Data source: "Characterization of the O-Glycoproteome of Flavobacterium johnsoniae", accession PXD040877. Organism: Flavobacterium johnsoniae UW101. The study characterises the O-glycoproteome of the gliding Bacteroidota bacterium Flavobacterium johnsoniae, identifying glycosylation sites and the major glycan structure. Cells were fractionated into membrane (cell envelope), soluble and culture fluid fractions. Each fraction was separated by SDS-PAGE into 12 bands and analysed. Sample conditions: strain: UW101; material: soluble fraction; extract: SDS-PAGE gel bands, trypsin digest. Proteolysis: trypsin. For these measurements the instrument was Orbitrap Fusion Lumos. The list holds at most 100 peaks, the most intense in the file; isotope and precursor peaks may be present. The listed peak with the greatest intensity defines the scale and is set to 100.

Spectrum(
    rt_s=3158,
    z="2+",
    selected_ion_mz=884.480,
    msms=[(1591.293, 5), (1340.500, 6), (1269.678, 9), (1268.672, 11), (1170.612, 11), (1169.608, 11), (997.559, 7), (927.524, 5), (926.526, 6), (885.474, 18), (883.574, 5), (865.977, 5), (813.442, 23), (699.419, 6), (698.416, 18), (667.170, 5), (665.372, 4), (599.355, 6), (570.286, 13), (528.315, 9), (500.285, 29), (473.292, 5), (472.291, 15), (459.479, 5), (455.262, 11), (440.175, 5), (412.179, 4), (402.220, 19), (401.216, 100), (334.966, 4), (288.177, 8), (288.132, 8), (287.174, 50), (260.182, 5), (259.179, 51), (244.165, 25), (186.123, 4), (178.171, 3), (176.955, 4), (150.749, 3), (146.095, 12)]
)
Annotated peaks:
| m/z | ion |
|---|---|
| 244.165 | y2 +PK |
| 528.315 | y5 +GNL |
| 698.416 | y7 +GL |
| 813.442 | y8 +D |
| 926.526 | y9 +I |
| 997.559 | y10 +A |
| 1169.608 | y12 +GD |
| 1268.672 | y13 +V |
| 287.174 | b2 +(+26.02)-LF |
| 401.216 | b3 +N |
| 500.285 | b4 +V |
| 599.355 | b5 +V |
| 259.179 | a2 |
| 472.291 | a4 |
| 260.182 | a2 isotope |
| 288.177 | b2 isotope |
| 402.220 | b3 isotope |
| 473.292 | a4 isotope |
| 699.419 | y7 isotope |
| 927.524 | y9 isotope |
| 1170.612 | y12 isotope |
| 1269.678 | y13 isotope |
Candidate: (+26.02)-LFNVVGDAIDGLGNLPK (confidence 90%)
Calculated mass: 1766.9567 Da; Explained intensity: 78%; Bond coverage: 10 of 16; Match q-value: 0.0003; Protein match: ATP synthase subunit beta (atpD, A5FLS1); Organism: Flavobacterium johnsoniae